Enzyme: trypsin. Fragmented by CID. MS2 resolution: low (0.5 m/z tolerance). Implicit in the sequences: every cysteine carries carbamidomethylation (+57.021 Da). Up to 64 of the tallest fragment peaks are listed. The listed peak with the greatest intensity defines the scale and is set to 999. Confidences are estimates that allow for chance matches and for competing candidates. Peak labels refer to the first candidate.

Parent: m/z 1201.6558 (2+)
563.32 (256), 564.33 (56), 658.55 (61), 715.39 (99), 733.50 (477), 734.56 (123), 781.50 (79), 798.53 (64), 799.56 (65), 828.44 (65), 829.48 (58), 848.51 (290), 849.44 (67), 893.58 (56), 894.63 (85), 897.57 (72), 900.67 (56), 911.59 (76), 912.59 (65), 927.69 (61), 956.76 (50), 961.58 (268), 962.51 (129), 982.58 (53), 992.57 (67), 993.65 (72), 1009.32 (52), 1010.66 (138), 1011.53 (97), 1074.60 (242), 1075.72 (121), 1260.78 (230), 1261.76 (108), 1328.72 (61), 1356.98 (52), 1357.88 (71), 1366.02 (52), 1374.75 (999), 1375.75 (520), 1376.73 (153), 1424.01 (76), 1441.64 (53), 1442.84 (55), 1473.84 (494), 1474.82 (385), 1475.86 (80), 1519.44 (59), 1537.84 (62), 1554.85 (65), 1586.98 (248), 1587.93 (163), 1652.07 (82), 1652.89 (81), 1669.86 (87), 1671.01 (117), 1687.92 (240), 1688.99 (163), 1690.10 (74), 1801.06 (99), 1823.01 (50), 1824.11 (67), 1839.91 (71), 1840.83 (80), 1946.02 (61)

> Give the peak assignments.
563.32,y5
733.50,y7 +GI
848.51,y8 +D
961.58,y9 +I
1074.60,y10 +I
1260.78,y12 +AD
1374.75,y13 +N
1473.84,y14 +V
1586.98,y15 +L
1687.92,y16 +T
1801.06,y17 +L
715.39,b7
1328.72,b13
1554.85,b15 +II
1669.86,b16 +D
1839.91,b18 +GI
658.55,y6-18
1357.88,y13-17
1671.01,y16-17
798.53,b8-18
799.56,b8-17
911.59,b9-18
1010.66,b10-18
1537.84,b15-17
1823.01,b18-17
564.33,y5 isotope
734.56,y7 isotope
849.44,y8 isotope
962.51,y9 isotope
1075.72,y10 isotope
1261.76,y12 isotope
1375.75,y13 isotope
1474.82,y14 isotope
1587.93,y15 isotope
1688.99,y16 isotope
1824.11,b18-17 isotope
1840.83,b18 isotope

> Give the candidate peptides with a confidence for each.
QEISGSLTLVNADIIDGISTSLR
ID confidence: 0.90